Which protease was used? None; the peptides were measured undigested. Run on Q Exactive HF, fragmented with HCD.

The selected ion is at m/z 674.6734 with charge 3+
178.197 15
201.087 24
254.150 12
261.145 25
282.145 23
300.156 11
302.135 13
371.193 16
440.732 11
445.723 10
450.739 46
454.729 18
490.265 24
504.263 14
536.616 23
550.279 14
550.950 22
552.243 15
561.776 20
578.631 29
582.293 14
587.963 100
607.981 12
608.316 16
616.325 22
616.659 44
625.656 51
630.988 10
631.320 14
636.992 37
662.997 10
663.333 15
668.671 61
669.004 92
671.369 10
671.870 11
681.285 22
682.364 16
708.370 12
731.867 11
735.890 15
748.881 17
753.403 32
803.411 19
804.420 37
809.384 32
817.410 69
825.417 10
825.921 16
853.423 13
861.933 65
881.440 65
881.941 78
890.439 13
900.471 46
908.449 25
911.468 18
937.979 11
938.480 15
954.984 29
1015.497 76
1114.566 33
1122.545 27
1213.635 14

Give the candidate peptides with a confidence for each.
#1 (+42.01)-ASVDHEKVVDFARHQLE, probability 99%

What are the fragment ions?
y2 at 261.145, y5 at 682.364, y6 at 753.403, y7 at 900.471, y7²⁺ at 450.739, y8 at 1015.497, y9 at 1114.566, y10 at 1213.635, y11²⁺ at 671.369, y12²⁺ at 735.890, y13²⁺ at 804.420, y14²⁺ at 861.933, y15²⁺ at 911.468, y15³⁺ at 607.981, y16²⁺ at 954.984, y16³⁺ at 636.992, b2 at 201.087, b3 at 300.156, b5 at 552.243, b6 at 681.285, b7 at 809.384, b8 at 908.449, b8²⁺ at 454.729, b9²⁺ at 504.263, b10 at 1122.545, b10²⁺ at 561.776, b13²⁺ at 748.881, b14²⁺ at 817.410, b15²⁺ at 881.440, b16²⁺ at 937.979, y3-H2O at 371.193, y14-NH3²⁺ at 853.423, b3-H2O at 282.145, b8-H2O at 890.439, b8-H2O²⁺ at 445.723, p-H2O³⁺ at 668.671, p-NH3³⁺ at 669.004, int(SVD) at 302.135, y15³⁺ isotope at 608.316, y11²⁺ isotope at 671.870, b15²⁺ isotope at 881.941, b16²⁺ isotope at 938.480